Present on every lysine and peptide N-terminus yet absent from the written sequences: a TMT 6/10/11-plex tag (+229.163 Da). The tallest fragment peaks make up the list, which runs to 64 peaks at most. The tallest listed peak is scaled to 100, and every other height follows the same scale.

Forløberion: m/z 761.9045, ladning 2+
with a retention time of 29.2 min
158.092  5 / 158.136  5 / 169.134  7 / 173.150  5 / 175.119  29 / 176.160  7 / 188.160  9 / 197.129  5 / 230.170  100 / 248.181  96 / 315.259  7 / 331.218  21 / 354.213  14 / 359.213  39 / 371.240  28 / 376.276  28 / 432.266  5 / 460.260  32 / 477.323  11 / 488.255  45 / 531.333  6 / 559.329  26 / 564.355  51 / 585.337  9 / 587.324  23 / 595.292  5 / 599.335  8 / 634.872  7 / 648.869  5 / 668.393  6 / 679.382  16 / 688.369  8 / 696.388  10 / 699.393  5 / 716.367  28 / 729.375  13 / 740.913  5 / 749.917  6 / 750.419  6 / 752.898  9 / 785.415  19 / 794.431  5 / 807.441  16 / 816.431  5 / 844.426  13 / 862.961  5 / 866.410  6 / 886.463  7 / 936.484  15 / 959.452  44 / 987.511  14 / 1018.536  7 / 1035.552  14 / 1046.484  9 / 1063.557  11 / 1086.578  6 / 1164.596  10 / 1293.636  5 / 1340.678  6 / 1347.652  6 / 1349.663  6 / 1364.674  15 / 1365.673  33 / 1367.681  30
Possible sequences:
1) EEVEQDSTK - 0.99
Modified residues: only the fixed ones | Elemental formula: C58[13C]8H109N13[15N]2O25 | Calculated monoisotopic mass: 1521.7928 Da | Precursor error: +1.1 ppm | Intensity explained: 53% | Bonds covered: 8 of 8 | From protein: Protein wntless (wls, Q95ST2) | Order not shown by the fragments: none
Matched peaks: 230.170 is cleaved tag | 331.218 is a1 | 359.213 is b1 | 376.276 is y1 | 460.260 is a2 | 477.323 is y2 | 488.255 is b2 | 559.329 is a3 | 564.355 is y3 | 587.324 is b3 | 679.382 is y4 | 688.369 is a4 | 716.367 is b4 | 752.898 is prec-H2O^2+ | 807.441 is y5 | 816.431 is a5 | 844.426 is b5 | 936.484 is y6 | 959.452 is b6 | 1035.552 is y7 | 1046.484 is b7 | 1164.596 is y8

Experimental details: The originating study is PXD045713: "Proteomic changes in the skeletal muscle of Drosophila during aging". Source organism: Drosophila melanogaster. Experimental condition: run type: fraction series; strain: w1118; material: thorax (skeletal muscle), male; mixed conditions: age 1 week and 8 weeks; fraction: 15. Proteins were proteolysed with trypsin. The fragmentation method was HCD, and the measurements were made on Orbitrap Fusion.